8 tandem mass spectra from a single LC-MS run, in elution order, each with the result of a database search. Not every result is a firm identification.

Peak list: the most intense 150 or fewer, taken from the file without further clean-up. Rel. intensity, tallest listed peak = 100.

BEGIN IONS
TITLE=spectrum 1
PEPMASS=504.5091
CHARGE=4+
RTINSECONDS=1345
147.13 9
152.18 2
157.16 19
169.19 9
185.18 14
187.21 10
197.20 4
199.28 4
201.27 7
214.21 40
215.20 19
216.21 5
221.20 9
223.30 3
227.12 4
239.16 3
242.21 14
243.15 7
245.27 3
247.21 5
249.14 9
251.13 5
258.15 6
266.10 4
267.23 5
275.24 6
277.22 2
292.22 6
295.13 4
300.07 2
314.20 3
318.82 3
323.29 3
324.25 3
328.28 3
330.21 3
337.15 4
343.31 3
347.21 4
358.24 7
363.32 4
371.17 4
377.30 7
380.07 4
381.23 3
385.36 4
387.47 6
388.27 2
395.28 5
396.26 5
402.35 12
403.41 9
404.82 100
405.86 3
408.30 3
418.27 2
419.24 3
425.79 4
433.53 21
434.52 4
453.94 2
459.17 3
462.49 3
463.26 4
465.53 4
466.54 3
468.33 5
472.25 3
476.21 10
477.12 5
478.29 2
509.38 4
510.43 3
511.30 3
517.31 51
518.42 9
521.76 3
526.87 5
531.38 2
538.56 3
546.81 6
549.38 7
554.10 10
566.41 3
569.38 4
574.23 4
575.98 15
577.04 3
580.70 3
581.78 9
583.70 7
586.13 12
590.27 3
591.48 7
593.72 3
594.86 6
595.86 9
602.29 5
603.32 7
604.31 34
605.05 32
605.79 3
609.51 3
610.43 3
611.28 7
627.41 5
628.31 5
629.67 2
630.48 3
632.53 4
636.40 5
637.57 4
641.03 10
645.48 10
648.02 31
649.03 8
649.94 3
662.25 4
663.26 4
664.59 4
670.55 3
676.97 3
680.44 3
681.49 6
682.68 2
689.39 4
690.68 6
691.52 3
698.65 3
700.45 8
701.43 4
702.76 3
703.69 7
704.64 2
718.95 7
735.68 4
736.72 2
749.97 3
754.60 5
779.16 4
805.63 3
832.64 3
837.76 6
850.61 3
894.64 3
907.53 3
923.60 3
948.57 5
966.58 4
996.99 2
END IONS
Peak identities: -
Ranking: no confident match

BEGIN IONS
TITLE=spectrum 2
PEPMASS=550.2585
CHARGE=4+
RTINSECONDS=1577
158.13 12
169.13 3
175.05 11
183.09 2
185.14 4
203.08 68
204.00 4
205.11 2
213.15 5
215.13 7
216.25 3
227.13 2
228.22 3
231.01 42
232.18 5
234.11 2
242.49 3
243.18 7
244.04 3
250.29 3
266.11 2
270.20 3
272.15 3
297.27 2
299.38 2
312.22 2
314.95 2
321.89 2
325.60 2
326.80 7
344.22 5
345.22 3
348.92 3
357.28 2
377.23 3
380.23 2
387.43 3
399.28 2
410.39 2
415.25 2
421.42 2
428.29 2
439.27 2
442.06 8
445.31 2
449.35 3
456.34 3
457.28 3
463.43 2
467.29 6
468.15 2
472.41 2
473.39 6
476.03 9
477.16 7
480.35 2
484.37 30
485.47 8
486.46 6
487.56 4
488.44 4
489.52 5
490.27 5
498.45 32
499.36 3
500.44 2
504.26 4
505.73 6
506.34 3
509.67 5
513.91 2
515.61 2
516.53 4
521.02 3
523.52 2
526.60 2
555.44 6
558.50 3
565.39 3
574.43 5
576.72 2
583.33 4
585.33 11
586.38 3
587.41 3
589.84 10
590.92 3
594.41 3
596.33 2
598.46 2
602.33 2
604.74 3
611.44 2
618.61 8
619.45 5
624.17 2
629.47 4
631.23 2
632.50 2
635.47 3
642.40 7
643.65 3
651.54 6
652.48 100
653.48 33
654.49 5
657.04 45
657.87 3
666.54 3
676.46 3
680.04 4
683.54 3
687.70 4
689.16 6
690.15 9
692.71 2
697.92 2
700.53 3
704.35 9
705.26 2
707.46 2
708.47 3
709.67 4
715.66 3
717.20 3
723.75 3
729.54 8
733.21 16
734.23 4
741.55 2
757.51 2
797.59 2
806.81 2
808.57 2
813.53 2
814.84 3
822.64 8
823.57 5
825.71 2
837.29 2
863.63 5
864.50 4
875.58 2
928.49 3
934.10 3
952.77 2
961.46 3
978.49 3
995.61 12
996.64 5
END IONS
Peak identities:
  175.05 y1+ +R
  642.40 y5+
  589.84 y10++
  618.61 y11++ +G
  704.35 y13++ +GD
  733.21 y14++ +G
  657.04 y18+++
  690.15 y19+++ +V
  231.01 b2+ +MV
  344.22 b3+ +L
  158.13 y1-NH3+
  203.08 a2+
Ranking:
1) MVLENFGGDGHARGDSVSH[+57.0215]R (uncertain, 40%)
2) MVLENFGGDGH[+57.0215]ARGDSVSHR (outside chance, 20%)
3) another sequence or form (uncertain, 40%)

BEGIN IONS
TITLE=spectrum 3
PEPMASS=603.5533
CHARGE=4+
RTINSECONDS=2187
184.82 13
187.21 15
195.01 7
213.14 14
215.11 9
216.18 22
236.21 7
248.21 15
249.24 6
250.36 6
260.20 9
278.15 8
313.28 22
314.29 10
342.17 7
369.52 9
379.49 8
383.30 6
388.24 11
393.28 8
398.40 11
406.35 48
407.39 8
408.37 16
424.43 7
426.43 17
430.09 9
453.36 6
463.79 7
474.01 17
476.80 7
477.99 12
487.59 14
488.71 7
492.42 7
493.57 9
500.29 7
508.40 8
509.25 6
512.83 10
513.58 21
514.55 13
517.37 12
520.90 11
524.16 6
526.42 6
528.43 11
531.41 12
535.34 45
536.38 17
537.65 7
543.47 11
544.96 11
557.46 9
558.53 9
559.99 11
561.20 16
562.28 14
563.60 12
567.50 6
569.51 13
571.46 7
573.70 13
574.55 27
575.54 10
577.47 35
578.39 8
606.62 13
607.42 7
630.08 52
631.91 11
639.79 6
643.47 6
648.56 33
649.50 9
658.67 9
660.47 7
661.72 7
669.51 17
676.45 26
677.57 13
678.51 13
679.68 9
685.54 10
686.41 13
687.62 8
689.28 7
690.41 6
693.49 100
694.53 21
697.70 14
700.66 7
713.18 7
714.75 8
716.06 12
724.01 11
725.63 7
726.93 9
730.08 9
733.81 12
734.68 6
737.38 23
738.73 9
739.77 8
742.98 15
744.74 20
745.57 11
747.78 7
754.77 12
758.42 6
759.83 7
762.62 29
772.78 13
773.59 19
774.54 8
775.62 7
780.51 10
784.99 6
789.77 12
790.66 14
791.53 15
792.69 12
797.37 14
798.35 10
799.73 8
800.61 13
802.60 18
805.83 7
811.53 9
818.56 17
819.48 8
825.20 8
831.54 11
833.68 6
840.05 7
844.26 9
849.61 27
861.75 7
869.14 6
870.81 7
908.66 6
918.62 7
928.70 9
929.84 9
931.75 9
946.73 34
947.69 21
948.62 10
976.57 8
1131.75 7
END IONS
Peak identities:
  248.21 y2+ +TK
  406.35 y4+ +SA
  535.34 y5+ +E
  648.56 y6+ +I
  762.62 y7+ +N
  849.61 y8+ +S
  946.73 y9+ +P
  630.08 y12++ +PSK
  811.53 y15++ +PD[+21.9819]E
  313.28 b3+ +AIK
  426.43 b4+ +I
  676.45 b6+ +SY
  790.66 b7+ +N
  577.47 b10++ +PD[+21.9819]E
  733.81 b13++ +PSK
  407.39 y4+ M+1
  536.38 y5+ M+1
  649.50 y6+ M+1
  677.57 b6+ M+1
  947.69 y9+ M+1
Ranking:
1) AIKISYNPDEPSKPSNIESATK plus a sodium ion in place of a proton (+21.982 Da), site not determined (probable, 90%)

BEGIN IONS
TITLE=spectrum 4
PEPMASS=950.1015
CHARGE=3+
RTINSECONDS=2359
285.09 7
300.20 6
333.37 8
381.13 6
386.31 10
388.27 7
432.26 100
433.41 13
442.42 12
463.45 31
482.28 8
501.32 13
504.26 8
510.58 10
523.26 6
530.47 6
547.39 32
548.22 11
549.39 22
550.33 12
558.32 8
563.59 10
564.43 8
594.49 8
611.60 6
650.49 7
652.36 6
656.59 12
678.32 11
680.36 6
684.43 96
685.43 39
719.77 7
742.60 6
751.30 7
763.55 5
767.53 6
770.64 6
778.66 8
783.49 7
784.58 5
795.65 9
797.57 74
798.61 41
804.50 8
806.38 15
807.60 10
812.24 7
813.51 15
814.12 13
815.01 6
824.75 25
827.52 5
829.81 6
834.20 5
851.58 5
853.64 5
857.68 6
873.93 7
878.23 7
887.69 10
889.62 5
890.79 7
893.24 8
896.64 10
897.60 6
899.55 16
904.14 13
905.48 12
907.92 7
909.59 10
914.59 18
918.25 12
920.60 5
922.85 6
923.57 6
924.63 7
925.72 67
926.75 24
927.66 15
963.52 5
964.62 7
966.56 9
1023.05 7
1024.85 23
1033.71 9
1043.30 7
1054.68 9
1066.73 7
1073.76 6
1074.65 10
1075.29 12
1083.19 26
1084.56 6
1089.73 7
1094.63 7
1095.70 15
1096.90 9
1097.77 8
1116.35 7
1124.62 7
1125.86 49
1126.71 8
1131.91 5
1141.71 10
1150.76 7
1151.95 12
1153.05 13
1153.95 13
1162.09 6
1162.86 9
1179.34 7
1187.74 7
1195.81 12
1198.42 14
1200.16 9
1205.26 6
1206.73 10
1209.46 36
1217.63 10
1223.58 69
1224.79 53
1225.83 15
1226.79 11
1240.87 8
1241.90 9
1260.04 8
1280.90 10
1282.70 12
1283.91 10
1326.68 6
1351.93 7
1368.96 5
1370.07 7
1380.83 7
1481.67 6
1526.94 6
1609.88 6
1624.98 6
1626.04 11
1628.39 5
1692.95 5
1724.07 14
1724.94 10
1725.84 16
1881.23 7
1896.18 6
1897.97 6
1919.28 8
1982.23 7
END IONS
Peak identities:
  333.37 y3+ +TGR
  432.26 y4+ +V
  547.39 y5+ +D
  684.43 y6+ +H
  797.57 y7+ +I
  925.72 y8+ +K
  463.45 y8++
  1024.85 y9+ +V
  1125.86 y10+ +T
  563.59 y10++
  1240.87 y11+ +D
  1368.96 y12+ +Q
  510.58 y13+++ +C[+57.0215]
  1626.04 y14+ +P
  813.51 y14++
  878.23 y15++ +E
  1150.76 y19++
  1282.70 y21++ +LE[+21.9819]
  549.39 b5+
  678.32 b6+ +E
  806.38 b7+ +Q
  966.56 b8+ +C[+57.0215]
  1094.63 b9+ +Q
  1223.58 b10+ +E
  1083.19 b18++
  1151.95 b19++ +H
  1209.46 b20++ +D
  1141.71 y19-H2O++
  904.14 b15-H2O++
  1200.16 b20-H2O++
  433.41 y4+ M+1
  548.22 y5+ M+1
  685.43 y6+ M+1
  798.61 y7+ M+1
  926.75 y8+ M+1
  1126.71 y10+ M+1
Ranking:
1) VGQLEEQC[+57.0215]QEPC[+57.0215]QDTVKIHDVTGR with a sodium ion in place of a proton (+21.982 Da); the site is not settled (probable, 90%)

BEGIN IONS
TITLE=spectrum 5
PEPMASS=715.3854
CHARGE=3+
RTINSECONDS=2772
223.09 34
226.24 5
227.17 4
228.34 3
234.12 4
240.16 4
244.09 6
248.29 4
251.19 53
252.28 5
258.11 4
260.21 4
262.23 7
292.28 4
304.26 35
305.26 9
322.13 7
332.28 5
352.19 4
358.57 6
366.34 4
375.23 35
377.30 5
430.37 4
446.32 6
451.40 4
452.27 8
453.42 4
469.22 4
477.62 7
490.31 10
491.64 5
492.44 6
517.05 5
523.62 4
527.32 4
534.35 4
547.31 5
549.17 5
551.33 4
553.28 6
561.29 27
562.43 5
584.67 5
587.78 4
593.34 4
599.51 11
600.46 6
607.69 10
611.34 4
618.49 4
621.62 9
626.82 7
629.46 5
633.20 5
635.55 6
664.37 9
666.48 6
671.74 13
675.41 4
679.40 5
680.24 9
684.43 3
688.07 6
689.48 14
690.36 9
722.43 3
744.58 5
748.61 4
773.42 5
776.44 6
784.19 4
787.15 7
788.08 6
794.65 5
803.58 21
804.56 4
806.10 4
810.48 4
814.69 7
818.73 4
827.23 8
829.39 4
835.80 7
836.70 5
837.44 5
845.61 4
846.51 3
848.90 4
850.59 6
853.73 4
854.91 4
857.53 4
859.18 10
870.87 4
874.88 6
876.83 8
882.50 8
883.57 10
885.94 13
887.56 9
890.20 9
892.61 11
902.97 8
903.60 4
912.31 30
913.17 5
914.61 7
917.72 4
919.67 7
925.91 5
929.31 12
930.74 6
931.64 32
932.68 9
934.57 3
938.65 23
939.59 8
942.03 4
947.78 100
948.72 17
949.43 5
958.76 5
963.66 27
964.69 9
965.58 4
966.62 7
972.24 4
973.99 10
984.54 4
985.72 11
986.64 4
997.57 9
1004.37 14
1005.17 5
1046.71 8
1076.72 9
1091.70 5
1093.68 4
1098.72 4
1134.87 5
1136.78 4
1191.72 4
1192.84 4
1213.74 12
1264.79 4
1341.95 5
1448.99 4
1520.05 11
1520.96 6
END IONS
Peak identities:
  262.23 y2+ +SR
  375.23 y3+ +L
  490.31 y4+ +D
  561.29 y5+ +A
  689.48 y6+ +K
  803.58 y7+ +N
  931.64 y8+ +K
  883.57 y16++
  912.31 y17++ +G
  947.78 y18++ +A
  1004.37 y19++ +L
  251.19 b2+ +HL
  492.44 b5+ +AGL
  892.61 b9+
  963.66 b10+ +A
  1076.72 b11+ +I
  1213.74 b12+ +D[+21.9819]
  607.69 b12++
  671.74 b13++ +K
  885.94 b17++
  985.72 b19++ +LS
  914.61 y8-NH3+
  938.65 y18-H2O++
  304.26 b3-H2O+
  223.09 a2+
  562.43 y5+ M+1
  804.56 y7+ M+1
  932.68 y8+ M+1
  964.69 b10+ M+1
Ranking:
1) HLAGLGLTEAIDKNKADLSR with a sodium ion in place of a proton (+21.982 Da); the site is not settled (probable, 90%)

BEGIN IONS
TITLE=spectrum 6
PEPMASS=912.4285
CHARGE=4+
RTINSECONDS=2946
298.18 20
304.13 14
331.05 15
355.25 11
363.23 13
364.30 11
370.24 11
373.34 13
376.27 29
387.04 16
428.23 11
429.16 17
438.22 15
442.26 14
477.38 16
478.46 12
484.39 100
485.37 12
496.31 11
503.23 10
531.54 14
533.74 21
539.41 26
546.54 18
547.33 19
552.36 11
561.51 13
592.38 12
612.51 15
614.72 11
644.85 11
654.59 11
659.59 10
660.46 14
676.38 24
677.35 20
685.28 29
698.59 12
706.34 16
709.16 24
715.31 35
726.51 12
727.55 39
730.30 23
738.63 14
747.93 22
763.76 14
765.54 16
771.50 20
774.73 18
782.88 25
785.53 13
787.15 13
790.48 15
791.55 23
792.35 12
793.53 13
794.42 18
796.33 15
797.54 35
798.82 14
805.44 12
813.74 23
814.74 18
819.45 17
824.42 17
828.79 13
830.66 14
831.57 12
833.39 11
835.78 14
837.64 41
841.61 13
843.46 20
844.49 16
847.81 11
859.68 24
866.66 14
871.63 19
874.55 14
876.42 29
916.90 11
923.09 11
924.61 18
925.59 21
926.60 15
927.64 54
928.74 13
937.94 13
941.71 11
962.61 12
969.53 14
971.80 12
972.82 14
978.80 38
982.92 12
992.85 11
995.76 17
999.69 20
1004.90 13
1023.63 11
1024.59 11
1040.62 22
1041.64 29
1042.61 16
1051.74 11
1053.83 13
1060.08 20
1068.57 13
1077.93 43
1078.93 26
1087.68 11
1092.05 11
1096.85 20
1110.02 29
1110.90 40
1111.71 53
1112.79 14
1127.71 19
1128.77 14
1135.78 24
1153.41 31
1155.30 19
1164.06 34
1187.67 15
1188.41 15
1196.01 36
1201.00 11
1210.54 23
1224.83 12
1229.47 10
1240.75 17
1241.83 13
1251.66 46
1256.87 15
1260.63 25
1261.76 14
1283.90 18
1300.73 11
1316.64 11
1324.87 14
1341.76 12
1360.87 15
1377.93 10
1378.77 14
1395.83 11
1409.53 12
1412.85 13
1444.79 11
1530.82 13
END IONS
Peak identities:
  376.27 y3+ +TQK
  539.41 y4+ +Y
  676.38 y5+ +H
  791.55 y6+ +N[+0.9840]
  1041.64 y8+ +LH
  1378.77 y11+ +HEA
  1196.01 y20++
  1260.63 y21++ +E
  1324.87 y22++ +Q
  484.39 b4+
  612.51 b5+ +K
  726.51 b6+ +N
  999.69 b8+ +SW
  1127.71 b9+ +Q
  715.31 b12++ +EGD
  962.61 b16++
  1023.63 y8-H2O+
  1251.66 y21-H2O++
  485.37 b4+ M+1
  792.35 y6+ M+1
  1042.61 y8+ M+1
  1128.77 b9+ M+1
Ranking:
1) LRVDKNSWQEGDTYAC[+57.0215]VVM[+15.9949]HEALHN[+0.9840]HYTQK (outside chance, 35%)
2) LRVDKNSWQEGDTYAC[+57.0215]VVM[+15.9949]HEALHNHYTQK isolated at M+1 (outside chance, 20%)
3) another sequence or form (uncertain, 45%)

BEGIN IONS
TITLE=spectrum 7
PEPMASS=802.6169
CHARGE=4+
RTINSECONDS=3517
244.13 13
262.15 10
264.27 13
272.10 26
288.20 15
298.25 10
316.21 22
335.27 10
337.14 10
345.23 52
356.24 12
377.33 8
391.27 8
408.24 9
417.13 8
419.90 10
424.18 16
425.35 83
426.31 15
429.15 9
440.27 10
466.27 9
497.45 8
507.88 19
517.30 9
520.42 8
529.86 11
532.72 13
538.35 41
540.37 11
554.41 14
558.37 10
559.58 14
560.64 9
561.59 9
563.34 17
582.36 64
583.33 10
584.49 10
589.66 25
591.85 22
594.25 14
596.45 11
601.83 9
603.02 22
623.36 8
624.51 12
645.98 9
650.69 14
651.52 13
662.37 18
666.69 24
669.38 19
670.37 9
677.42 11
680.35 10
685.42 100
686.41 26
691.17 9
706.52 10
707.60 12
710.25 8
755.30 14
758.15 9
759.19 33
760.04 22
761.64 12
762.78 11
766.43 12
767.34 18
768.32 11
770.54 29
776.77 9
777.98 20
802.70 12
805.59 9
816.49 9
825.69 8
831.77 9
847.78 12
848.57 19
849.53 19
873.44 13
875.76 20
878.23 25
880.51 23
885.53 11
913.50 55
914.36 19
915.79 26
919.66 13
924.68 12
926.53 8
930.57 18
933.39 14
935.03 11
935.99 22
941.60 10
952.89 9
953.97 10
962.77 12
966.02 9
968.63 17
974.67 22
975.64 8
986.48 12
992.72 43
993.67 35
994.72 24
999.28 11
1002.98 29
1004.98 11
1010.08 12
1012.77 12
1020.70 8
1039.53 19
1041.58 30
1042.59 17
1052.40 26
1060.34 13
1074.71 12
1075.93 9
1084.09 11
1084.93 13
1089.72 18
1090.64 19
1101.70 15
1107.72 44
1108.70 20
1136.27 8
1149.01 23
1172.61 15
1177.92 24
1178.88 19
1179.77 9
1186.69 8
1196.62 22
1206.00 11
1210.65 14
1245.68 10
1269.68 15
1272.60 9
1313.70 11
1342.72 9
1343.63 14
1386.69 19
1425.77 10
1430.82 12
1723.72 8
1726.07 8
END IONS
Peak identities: -
Ranking: unidentified

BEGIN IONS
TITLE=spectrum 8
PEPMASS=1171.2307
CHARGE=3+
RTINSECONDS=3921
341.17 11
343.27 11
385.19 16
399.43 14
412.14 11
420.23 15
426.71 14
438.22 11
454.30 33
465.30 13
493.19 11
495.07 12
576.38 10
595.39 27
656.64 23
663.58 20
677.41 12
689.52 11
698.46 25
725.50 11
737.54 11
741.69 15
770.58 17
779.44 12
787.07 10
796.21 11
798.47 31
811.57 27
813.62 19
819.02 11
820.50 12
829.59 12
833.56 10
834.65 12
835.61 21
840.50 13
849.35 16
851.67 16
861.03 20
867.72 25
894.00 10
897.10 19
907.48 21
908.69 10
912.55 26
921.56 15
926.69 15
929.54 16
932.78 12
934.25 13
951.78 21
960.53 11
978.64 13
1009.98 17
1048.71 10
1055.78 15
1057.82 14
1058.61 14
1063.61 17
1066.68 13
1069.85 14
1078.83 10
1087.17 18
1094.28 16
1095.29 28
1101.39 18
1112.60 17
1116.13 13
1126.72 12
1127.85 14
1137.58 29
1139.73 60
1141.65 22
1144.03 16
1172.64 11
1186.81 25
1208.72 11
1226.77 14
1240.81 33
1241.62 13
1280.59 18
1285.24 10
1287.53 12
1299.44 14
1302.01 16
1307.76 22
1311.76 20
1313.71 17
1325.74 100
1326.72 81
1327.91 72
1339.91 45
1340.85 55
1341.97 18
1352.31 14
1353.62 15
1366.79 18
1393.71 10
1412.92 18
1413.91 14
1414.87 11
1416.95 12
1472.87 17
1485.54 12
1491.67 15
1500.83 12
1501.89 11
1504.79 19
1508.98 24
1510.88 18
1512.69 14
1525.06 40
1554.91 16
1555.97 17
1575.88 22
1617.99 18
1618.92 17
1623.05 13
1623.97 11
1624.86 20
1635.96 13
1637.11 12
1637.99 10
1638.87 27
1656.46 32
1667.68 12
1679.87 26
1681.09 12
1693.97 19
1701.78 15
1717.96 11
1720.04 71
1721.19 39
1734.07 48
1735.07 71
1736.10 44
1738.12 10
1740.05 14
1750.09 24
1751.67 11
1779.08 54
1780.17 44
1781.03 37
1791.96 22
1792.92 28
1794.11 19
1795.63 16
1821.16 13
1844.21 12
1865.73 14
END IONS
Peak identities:
  907.48 y7+
  454.30 y7++
  978.64 y8+ +A
  1240.81 y10+ +DF
  1311.76 y11+ +A
  1412.92 y12+ +T
  1623.05 y14+ +PL
  1720.04 y15+ +P
  1094.28 y19++
  1144.03 y20++ +V
  385.19 b3+ +SHC[+57.0215]
  698.46 b6+ +IAE
  399.43 b7++ +V
  912.55 b8+ +D
  1226.77 b11+ +KDA
  1325.74 b12+ +V
  1679.87 b15+ +PE[+14.0157]N
  840.50 b15++
  1792.92 b16+ +L
  897.10 b16++
  1101.39 b20++
  779.44 b7-H2O+
  1208.72 b11-H2O+
  1307.76 b12-H2O+
  663.58 y5+ or b12++
  1241.62 y10+ M+1
  1326.72 b12+ M+1
  1413.91 y12+ M+1
  1623.97 y14+ M+1
  1721.19 y15+ M+1
  1794.11 b16+ M+1
Ranking:
1) SHC[+57.0215]IAEVDKDAVPE[+14.0157]NLPPLTADFAEDKEVC[+57.0215]K (uncertain, 55%)
2) SHC[+57.0215]IAEVDKD[+14.0157]AVPENLPPLTADFAEDKEVC[+57.0215]K (outside chance, 10%)
3) SHC[+57.0215]IAEVD[+14.0157]KDAVPENLPPLTADFAEDKEVC[+57.0215]K (outside chance, 5%)
4) another sequence or form (outside chance, 30%)

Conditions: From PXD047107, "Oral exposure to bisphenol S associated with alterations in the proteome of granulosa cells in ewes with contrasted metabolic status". Species of origin: Ovis aries. Sample conditions: strain: Ile-de-France; material: granulosa cells from preovulatory follicles; fraction: gel band 3. Digestion enzyme: trypsin. Recorded on LTQ Orbitrap Velos. The fragment scans are low resolution (about ±0.5 m/z).